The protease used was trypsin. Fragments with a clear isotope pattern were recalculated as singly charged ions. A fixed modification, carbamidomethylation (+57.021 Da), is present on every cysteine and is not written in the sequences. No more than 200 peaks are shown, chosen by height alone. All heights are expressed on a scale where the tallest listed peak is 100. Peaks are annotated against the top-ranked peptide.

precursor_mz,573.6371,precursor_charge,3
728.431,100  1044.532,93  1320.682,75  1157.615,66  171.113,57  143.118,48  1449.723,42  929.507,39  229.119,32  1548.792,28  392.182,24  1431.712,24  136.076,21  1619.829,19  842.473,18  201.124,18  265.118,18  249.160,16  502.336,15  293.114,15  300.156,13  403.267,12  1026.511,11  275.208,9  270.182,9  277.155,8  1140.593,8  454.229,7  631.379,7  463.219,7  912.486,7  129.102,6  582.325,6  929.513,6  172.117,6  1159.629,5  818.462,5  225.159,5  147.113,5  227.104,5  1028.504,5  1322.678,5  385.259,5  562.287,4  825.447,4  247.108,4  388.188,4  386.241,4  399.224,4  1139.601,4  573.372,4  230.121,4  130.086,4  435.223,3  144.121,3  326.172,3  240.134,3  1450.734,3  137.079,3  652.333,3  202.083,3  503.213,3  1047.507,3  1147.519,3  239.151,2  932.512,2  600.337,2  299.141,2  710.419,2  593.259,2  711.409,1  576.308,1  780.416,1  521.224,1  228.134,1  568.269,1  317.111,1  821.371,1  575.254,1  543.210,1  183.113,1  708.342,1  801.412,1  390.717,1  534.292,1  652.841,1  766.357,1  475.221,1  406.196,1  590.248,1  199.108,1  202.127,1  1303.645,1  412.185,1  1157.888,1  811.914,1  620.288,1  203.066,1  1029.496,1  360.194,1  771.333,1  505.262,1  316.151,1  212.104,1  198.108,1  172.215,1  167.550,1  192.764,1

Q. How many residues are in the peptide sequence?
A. Peptide length = 15 residues.

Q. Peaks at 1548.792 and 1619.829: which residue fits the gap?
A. They sit 71.037 apart, and that matches alanine (A) (residue mass 71.037).

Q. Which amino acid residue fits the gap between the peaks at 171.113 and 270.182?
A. It works out to 99.069, which fits valine (V) (residue mass 99.068).

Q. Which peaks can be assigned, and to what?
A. y1 = 147.113 | y2 = 275.208 | y3 = 403.267 | y4 = 502.336 | y5 = 631.379 | y6 = 728.431 | y7 = 842.473 | y8 = 929.507 | y9 = 1044.532 | y10 = 1157.615 | y11 = 1320.682 | y12 = 1449.723 | y13 = 1548.792 | y14 = 1619.829 | b2 = 171.113 | b3 = 270.182 | b4 = 399.224 | b5 = 562.287 | y1-H2O = 129.102 | y1-NH3 = 130.086 | y3-H2O = 385.259 | y3-NH3 = 386.241 | y6-H2O = 710.419 | y6-NH3 = 711.409 | y7-NH3 = 825.447 | y8-NH3 = 912.486 | y10-H2O = 1139.601 | y10-NH3 = 1140.593 | y11-NH3 = 1303.645 | y11-NH3++ = 652.333 | y12-H2O = 1431.712 | y14-H2O++ = 801.412 | a2 = 143.118 | a5 = 534.292 | int(PE-CO) = 199.108 | int(VE-CO) = 201.124 | int(SN) = 202.083 | int(DS) = 203.066 | int(NP) = 212.104 | int(PE) = 227.104 | int(VQ) = 228.134 | int(VE) = 229.119 | int(YL-CO) = 249.160 | int(EY-CO) = 265.118 | int(YL) = 277.155 | int(EY) = 293.114 | int(AVE) = 300.156 | int(LDS) = 316.151 | int(DSN) = 317.111 | int(PEV) = 326.172 | int(EYL-H2O) = 388.188 | int(VEY) = 392.182 | int(EYL) = 406.196 | int(PEVQ) = 454.229 | int(AVEY) = 463.219 | int(EYLD) = 521.224 | int(PEVQK) = 582.325 | Imm-Y = 136.076 | Imm-Y isotope = 137.079 | a2 isotope = 144.121 | b2 isotope = 172.117 | int(VE-CO) isotope = 202.127 | int(VE) isotope = 230.121 | y12 isotope = 1450.734

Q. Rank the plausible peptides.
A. VAVEYLDSNPEVQKK
Match probability: 99%

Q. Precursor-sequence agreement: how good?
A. The calculated m/z equals 573.6368; accordingly, the error equals +0.5 ppm.